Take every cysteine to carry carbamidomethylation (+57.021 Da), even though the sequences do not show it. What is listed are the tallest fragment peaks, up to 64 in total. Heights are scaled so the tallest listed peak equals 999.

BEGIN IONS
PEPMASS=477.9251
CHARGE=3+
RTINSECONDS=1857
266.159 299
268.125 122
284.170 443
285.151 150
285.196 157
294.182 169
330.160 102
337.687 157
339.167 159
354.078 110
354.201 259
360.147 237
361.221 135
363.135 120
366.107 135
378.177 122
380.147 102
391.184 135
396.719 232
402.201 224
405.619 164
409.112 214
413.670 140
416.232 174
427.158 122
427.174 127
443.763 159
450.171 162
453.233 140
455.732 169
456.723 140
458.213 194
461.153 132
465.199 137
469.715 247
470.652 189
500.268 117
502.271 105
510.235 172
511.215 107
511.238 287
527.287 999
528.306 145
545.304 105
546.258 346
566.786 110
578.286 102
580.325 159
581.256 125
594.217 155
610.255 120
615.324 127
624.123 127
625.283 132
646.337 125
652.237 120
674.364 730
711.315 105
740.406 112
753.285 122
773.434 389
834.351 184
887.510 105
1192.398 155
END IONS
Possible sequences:
- NGTTTALVFGSVHK: 0.90
Formula: C63H102N18O20 | Mass error: +1.2 ppm | Intensity explained: 29% | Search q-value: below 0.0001 | Protein: Guanine deaminase (CCNA_02699, A0A0H3CCV3) | Order not fixed by the main ion series: N1-T3, T4-A6, G10-V12, H13-K14
Matched peaks: y_2 284.170, y_6(2+) 337.687, y_8(2+) 443.763, y_5 527.287, b_6 546.258, y_11(2+) 580.325, y_6 674.364, b_8-18 740.406, y_7 773.434

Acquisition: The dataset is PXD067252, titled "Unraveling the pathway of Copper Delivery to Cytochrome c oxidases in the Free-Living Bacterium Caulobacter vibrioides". The sample under study is from Caulobacter vibrioides NA1000. Recorded for this sample: strain: NA1000; material: whole cells. Enzymatic digestion was performed using trypsin. Analysis was carried out on timsTOF Pro.